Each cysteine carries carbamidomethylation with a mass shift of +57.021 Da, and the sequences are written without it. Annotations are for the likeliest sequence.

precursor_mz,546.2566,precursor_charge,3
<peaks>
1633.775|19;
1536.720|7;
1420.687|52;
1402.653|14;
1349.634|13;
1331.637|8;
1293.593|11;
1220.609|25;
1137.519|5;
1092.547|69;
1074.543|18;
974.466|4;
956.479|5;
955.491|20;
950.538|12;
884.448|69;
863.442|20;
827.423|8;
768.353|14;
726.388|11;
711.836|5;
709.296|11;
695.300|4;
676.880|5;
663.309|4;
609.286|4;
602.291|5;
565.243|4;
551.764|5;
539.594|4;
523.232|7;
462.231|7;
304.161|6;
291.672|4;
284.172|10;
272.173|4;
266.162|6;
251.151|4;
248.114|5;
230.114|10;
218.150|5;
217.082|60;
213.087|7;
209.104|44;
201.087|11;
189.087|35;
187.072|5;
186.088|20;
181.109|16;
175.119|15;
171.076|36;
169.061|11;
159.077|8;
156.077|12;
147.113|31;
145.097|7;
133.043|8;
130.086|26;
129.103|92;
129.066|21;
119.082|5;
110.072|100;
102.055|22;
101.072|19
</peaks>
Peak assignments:
147.113,y1 +K
284.172,y2 +H
726.388,y6
863.442,y7 +H
1220.609,y10 +TQQ
1349.634,y11 +E
1420.687,y12 +A
768.353,y13^2+ +D
217.082,b2 +TD
129.103,y1-H2O
130.086,y1-NH3
266.162,y2-H2O
974.466,y8-NH3
551.764,y9-NH3^2+
602.291,y10-NH3^2+
1331.637,y11-H2O
1402.653,y12-H2O
189.087,a2
101.072,immonium Q
102.055,immonium E
110.072,immonium H
Putative peptide: TDAETQQHEAELHK (prob. 0.99)
Modifications: none
Chemical formula: C67H105N21O27
Organism: Trypanosoma brucei
Residues the ladder does not order: T5-Q7, E9-L12

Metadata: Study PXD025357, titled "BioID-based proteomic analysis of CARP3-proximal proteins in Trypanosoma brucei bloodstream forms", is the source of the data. Species sampled: Trypanosoma brucei. Conditions of this sample: material: cells; time: bloodstream form. The proteins were cleaved with trypsin. The instrument was Q Exactive. Note that fragments of known charge are reported as if singly charged.